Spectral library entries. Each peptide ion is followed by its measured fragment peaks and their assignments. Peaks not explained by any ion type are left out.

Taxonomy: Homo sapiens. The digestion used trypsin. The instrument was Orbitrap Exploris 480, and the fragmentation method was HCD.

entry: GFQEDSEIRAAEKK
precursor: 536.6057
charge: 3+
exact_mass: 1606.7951
mz_values: [120.08, 129.10, 130.09, 147.11, 177.10, 205.10, 275.21, 408.26, 516.29, 558.26, 573.81, 629.82, 638.33, 693.36, 693.84, 702.36]
intensity_values: [79, 100, 23, 31, 95, 17, 13, 10, 17, 15, 19, 16, 32, 21, 32, 23]
annotation: ["immonium F", "y1-H2O", "y1-NH3", "y1", "a2", "b2", "y2", "y7²⁺", "y9²⁺", "b10-H2O²⁺", "y10²⁺", "y11-NH3²⁺", "y11²⁺", "y12-H2O²⁺", "y12-NH3²⁺", "y12²⁺"]
Match confidence: secure

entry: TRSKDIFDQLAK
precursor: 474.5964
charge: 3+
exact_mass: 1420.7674
mz_values: [120.08, 129.10, 130.09, 147.11, 200.14, 201.12, 216.10, 216.13, 218.15, 241.13, 244.09, 258.16, 263.10, 285.65, 286.15, 294.66, 331.23, 351.20, 357.18, 391.16, 459.29, 482.25, 504.25, 537.77, 570.30, 574.32, 588.31, 701.39, 721.39, 834.46]
intensity_values: [100, 100, 45, 52, 8, 25, 5, 8, 22, 8, 24, 6, 6, 21, 7, 41, 11, 13, 12, 17, 11, 11, 6, 6, 10, 37, 68, 13, 34, 5]
annotation: ["immonium F", "y1-H2O", "y1-NH3", "y1", "y2-H2O", "y2-NH3", "int. DQ-CO", "int. SK", "y2", "b2-NH3", "int. DQ", "b2", "int. FD", "b5-H2O²⁺", "b5-NH3²⁺", "b5²⁺", "y3", "b6²⁺", "int. DQL", "int. FDQ", "y4", "b8²⁺", "int. IFDQ", "b9-NH3²⁺", "b5-H2O", "y5", "b5", "b6", "y6", "y7"]
Match confidence: secure

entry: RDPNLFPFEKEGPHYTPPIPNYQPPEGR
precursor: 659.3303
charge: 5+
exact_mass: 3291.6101
mz_values: [120.08, 136.08, 175.12, 181.10, 184.11, 212.10, 232.14, 272.13, 278.15, 308.20, 375.17, 458.23, 483.23, 503.22, 529.26, 538.26, 555.29, 596.31, 643.65, 666.32, 676.00, 683.34, 708.35, 743.38, 846.41, 914.45, 955.96, 964.97, 1118.57]
intensity_values: [43, 67, 7, 5, 8, 38, 8, 6, 18, 8, 16, 18, 8, 6, 6, 5, 100, 27, 11, 7, 12, 9, 7, 25, 6, 5, 5, 18, 18]
annotation: ["immonium F", "immonium Y", "y1", "y3²⁺", "int. PN-CO", "int. PN", "y2", "b2", "y5²⁺", "int. PPI", "int. PNY", "y4", "b4", "int. PNYQ", "y9²⁺", "y5-NH3", "y5", "b5", "b16³⁺", "y6-NH3", "b17³⁺", "y6", "b18³⁺", "b6", "y7", "b15²⁺", "b16-H2O²⁺", "b16²⁺", "b19²⁺"]
Match confidence: secure